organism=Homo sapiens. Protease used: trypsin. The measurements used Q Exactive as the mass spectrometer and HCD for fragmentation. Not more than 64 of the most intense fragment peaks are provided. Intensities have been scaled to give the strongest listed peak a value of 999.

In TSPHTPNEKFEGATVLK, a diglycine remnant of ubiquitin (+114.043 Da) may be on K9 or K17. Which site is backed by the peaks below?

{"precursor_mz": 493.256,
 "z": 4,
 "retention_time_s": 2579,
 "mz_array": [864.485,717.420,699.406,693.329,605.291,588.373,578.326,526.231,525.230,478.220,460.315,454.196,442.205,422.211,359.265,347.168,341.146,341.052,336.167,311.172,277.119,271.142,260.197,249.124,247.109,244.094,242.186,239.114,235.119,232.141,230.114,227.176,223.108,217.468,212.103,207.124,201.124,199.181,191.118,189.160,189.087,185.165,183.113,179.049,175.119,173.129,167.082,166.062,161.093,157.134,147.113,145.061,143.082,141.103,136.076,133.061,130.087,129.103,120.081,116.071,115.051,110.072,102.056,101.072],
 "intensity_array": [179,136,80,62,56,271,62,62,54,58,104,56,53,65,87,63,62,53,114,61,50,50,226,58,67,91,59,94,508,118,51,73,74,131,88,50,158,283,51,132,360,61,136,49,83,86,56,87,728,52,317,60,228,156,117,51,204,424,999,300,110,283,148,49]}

Answer: K9 (TSPHTPNEK(+114.04)FEGATVLK). Modification at K9 explains y1 at 147.113, y2 at 260.197 and y6 at 588.373; modification at K17 does not.

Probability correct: 0.99
What each peak is: 120.081 is immonium F; 161.093 is a2; 235.119 is int. PH; 129.103 is y1-H2O; 189.087 is b2; 147.113 is y1; 110.072 is immonium H; 588.373 is y6; 260.197 is y2; 130.087 is y1-NH3; 864.485 is y8; 201.124 is int. TV; 102.056 is immonium E; 183.113 is int. TV-H2O; 717.420 is y7; 336.167 is int. PHT; 460.315 is y4; 239.114 is int. HT; 244.094 is int. NE; 212.103 is b4++; 359.265 is y3; 173.129 is int. TV-CO; 699.406 is y7-H2O; 341.146 is int. PNE; 242.186 is y2-H2O; 249.124 is int. FE-CO; 230.114 is int. GAT; 207.124 is int. PH-CO; 277.119 is int. FE